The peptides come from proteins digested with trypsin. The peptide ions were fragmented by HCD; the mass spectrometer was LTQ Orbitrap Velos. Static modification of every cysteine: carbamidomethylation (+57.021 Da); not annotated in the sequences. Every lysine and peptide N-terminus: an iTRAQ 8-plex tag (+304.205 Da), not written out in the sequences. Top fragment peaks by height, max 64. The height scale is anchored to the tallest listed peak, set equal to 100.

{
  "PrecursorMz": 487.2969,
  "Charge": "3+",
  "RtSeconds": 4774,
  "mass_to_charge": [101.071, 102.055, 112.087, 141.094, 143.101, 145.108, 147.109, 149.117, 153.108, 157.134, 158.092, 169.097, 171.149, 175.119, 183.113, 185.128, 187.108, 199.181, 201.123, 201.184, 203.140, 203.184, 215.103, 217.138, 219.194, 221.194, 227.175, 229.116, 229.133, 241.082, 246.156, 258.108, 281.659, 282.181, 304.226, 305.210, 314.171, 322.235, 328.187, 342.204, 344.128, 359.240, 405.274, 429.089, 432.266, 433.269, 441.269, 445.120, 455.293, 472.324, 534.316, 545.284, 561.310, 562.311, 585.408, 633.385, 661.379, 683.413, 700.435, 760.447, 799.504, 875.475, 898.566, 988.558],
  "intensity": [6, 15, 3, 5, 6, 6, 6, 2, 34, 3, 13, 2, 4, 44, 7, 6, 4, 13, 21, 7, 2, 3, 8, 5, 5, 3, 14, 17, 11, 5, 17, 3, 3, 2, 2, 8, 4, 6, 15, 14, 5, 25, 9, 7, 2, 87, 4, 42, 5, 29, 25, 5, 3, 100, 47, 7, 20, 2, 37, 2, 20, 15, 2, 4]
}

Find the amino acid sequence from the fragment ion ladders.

In neutral form, the 3+ precursor at m/z 487.2969 has a mass of 1458.869 Da.

y series, reading in from the C-terminus, initial value water plus a proton (19.018):
y1 175.119: +156.101 = R
y2 246.156: +71.037 = A
y3 359.240: +113.084 = L/I
y4 472.324: +113.084 = L/I
y5 585.408: +113.084 = L/I
y6 700.435: +115.027 = D
y7 799.504: +99.069 = V
y8 898.566: +99.062 = V
Final y -> MH+: 561.31 = a gap (could be A + W, or E + Q, after taking off the terminal +304.21, in either order)

b ladder, read from the N-terminal end, beginning with a proton (1.007):
b1 433.269: +432.262 = Q with the terminal +304.21
b2 562.311: +129.042 = E
b3 661.379: +99.068 = V
b4 760.447: +99.068 = V
b5 875.475: +115.028 = D
b6 988.558: +113.083 = L/I

The peptide matched here is QEVVDLLLAR; its mass is calculated as 1458.871 Da. These steps cannot tell L from I.

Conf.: very strong
Fragment annotation: 101.07 immonium Q; 102.06 immonium E; 112.09 immonium R-NH3; 157.13 internal LA-CO; 158.09 y1-NH3; 175.12 y1; 185.13 internal LA; 187.11 internal VD-CO; 199.18 internal LL-CO; 201.12 internal EV-CO; 215.10 internal VD; 227.18 internal LL; 229.12 internal EV; 229.13 y2-NH3; 246.16 y2; 305.21 cleaved tag; 314.17 internal VVD; 328.19 internal EVV; 342.20 internal DLL; 359.24 y3; 405.27 a1; 433.27 b1; 441.27 y8-NH3^2+; 455.29 y4-NH3; 472.32 y4; 534.32 a2; 545.28 b2-NH3; 562.31 b2; 585.41 y5; 633.39 a3; 661.38 b3; 683.41 y6-NH3; 700.44 y6; 760.45 b4; 799.50 y7; 875.48 b5; 898.57 y8; 988.56 b6